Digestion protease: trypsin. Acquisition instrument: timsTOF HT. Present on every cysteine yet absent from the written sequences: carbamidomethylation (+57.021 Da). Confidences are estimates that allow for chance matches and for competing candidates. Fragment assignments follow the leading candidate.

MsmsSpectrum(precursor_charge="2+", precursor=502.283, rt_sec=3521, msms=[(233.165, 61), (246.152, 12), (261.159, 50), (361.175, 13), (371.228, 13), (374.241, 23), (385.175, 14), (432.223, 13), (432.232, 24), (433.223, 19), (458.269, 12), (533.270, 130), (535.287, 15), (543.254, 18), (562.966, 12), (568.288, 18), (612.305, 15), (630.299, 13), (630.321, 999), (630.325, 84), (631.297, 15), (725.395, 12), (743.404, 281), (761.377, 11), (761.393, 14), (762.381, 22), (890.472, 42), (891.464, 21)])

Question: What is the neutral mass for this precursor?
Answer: A neutral mass of 1002.551 Da follows from (m/z − 1.00728) × 2.

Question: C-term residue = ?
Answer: Residue: arginine (R).

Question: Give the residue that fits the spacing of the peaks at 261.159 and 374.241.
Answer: Difference 113.082, in line with leucine or isoleucine (L/I) (residue mass 113.084).

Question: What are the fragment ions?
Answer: 246.15 y(2) | 432.22 y(4) | 533.27 y(5) | 630.32 y(6) | 743.40 y(7) | 890.47 y(8) | 261.16 b(2) | 374.24 b(3) | 612.31 y(6)-H2O | 725.40 y(7)-H2O | 233.17 a(2) | 385.18 internal PTAD

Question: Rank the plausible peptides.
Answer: LFLPTADAR (high)

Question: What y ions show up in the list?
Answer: y2, y4, y5, y6, y7 and y8.